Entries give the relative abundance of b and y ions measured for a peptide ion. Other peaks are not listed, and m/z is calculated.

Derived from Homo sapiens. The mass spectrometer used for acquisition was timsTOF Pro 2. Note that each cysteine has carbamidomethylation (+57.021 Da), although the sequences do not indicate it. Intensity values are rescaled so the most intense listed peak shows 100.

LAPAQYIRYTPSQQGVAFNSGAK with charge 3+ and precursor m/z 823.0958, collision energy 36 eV
(589.322, 100) = b10²⁺
(597.299, 67) = y12²⁺
(623.315, 81) = y6
(694.352, 43) = y7
(793.420, 28) = y8
(850.442, 30) = y9
(1093.553, 27) = y20²⁺
(1142.079, 40) = y21²⁺
(1193.591, 37) = y12

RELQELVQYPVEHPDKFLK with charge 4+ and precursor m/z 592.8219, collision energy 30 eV
(286.151, 13) = b2
(328.672, 23) = b5²⁺
(385.214, 13) = b6²⁺
(399.235, 16) = b3
(407.265, 9) = y3
(434.748, 13) = b7²⁺
(442.753, 9) = y7²⁺
(498.777, 12) = b8²⁺
(507.274, 13) = y8²⁺
(527.294, 43) = b4
(535.360, 8) = y4
(556.809, 9) = y9²⁺
(580.309, 12) = b9²⁺
(605.335, 80) = y10²⁺
(650.387, 12) = y5
(656.336, 100) = b5
(678.370, 9) = b11²⁺
(686.867, 51) = y11²⁺
(742.891, 28) = b12²⁺
(747.440, 15) = y6
(750.896, 29) = y12²⁺
(769.420, 74) = b6
(800.430, 25) = y13²⁺
(856.972, 10) = y14²⁺
(868.489, 19) = b7
(884.499, 25) = y7
(917.460, 10) = b15²⁺
(921.493, 13) = y15²⁺
(996.547, 17) = b8
(1013.541, 13) = y8
(1112.610, 6) = y9
(1209.663, 21) = y10
(1372.726, 3) = y11

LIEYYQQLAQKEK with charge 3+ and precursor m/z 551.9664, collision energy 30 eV
(227.175, 18) = b2
(276.155, 26) = y2
(356.218, 24) = b3
(404.250, 15) = y3
(486.777, 38) = y8²⁺
(519.281, 16) = b4
(532.309, 11) = y4
(568.309, 36) = y9²⁺
(603.346, 36) = y5
(649.841, 42) = y10²⁺
(682.345, 9) = b5
(714.362, 100) = y11²⁺
(716.430, 38) = y6
(770.904, 22) = y12²⁺
(810.403, 9) = b6
(844.489, 17) = y7
(938.462, 10) = b7
(972.547, 12) = y8
(1135.611, 17) = y9
(1298.674, 9) = y10

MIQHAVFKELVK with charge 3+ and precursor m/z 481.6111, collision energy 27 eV
(245.132, 59) = b2
(246.181, 70) = y2
(382.239, 55) = y6²⁺
(488.308, 47) = y4
(510.249, 40) = b4
(535.821, 68) = y9²⁺
(581.286, 32) = b5
(599.851, 70) = y10²⁺
(616.403, 58) = y5
(656.393, 100) = y11²⁺
(680.355, 66) = b6
(763.471, 33) = y6
(827.423, 65) = b7
(862.540, 51) = y7
(933.577, 50) = y8
(1070.636, 24) = y9